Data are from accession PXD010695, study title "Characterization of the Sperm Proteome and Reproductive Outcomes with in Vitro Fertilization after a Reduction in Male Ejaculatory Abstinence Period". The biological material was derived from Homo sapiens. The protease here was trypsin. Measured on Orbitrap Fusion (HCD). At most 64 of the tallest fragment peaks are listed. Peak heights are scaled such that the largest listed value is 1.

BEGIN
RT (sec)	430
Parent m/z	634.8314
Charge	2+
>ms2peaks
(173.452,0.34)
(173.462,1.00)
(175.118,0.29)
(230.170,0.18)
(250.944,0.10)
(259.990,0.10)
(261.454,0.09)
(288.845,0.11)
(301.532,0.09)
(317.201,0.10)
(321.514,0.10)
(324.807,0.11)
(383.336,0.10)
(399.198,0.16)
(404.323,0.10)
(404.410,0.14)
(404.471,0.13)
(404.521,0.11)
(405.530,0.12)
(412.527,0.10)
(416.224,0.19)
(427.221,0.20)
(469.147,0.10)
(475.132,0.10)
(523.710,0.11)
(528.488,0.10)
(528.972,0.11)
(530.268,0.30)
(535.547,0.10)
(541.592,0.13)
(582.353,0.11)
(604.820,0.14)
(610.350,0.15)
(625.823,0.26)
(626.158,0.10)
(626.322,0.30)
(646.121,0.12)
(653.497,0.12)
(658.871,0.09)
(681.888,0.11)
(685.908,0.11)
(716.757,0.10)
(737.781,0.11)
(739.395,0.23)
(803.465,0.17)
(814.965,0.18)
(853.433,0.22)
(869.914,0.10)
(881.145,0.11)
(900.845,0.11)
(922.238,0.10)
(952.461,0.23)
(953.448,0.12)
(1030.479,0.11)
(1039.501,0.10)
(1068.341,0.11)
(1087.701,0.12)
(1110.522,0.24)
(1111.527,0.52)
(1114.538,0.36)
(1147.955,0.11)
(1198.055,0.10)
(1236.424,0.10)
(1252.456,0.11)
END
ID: [+229.1629]-SVGHENPGSR (confident)
Modified residues: a TMT 6/10/11-plex tag on the N-terminus; Formula: C49[13C]4H86N17[15N]O18; Monoisotopic mass: 1267.6472 Da; From protein: Myeloid leukemia factor 1 (MLF1, P58340); Protein positions: 220-229; Protein's organism: Homo sapiens; Neutral mass: 1267.648 Da; Stretches of unproven order: V2-H4, P7-S9
Interpreted peaks:
530.268: y5
626.322: p-NH3^2
175.118: y1
625.823: p-H2O^2
952.461: y9
739.395: b5
853.433: b6
427.221: b6^2
416.224: y4
230.170: intact tag
399.198: y4-NH3
610.350: b4
582.353: a4
317.201: b1